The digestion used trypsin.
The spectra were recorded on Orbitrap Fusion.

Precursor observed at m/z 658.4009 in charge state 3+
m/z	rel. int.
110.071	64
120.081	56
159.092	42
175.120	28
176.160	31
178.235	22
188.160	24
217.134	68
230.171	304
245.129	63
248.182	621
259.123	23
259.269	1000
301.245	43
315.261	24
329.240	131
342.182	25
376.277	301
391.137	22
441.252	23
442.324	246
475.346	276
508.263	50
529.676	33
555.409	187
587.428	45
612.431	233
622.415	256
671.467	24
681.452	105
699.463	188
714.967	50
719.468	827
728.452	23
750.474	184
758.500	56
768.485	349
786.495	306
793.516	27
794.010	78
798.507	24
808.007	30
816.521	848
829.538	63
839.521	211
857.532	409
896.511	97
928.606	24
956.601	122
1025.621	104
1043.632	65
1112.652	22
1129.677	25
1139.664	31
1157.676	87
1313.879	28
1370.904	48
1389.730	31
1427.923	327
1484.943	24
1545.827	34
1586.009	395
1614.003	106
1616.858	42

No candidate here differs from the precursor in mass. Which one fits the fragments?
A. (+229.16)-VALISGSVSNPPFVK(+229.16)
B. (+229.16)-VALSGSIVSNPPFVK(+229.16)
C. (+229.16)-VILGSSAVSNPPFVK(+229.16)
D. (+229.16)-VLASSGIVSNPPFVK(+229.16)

C - (+229.16)-VILGSSAVSNPPFVK(+229.16).

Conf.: high
What each peak is:
| m/z | ion |
|---|---|
| 816.521 | y(5) |
| 719.468 | y(4) |
| 857.532 | b(7) |
| 768.485 | b(6)-H2O |
| 786.495 | b(6) |
| 230.171 | tag ion |
| 376.277 | y(1) |
| 475.346 | y(2) |
| 622.415 | y(3) |
| 442.324 | b(2) |
| 612.431 | b(4) |
| 839.521 | b(7)-H2O |
| 699.463 | b(5) |
| 555.409 | b(3) |
| 329.240 | b(1) |
| 956.601 | b(8) |
| 681.452 | b(5)-H2O |
| 1025.621 | b(9)-H2O |
| 1157.676 | b(10) |
| 217.134 | PF-CO internal |
| 1043.632 | b(9) |
| 245.129 | PF internal |
| 829.538 | a(7) |
| 120.081 | immonium F |
| 758.500 | a(6) |
| 301.245 | a(1) |
| 1139.664 | b(10)-H2O |
| 342.182 | PPF internal |
| 1129.677 | a(10) |
| 928.606 | a(8) |
| 671.467 | a(5) |
| 441.252 | PPFV internal |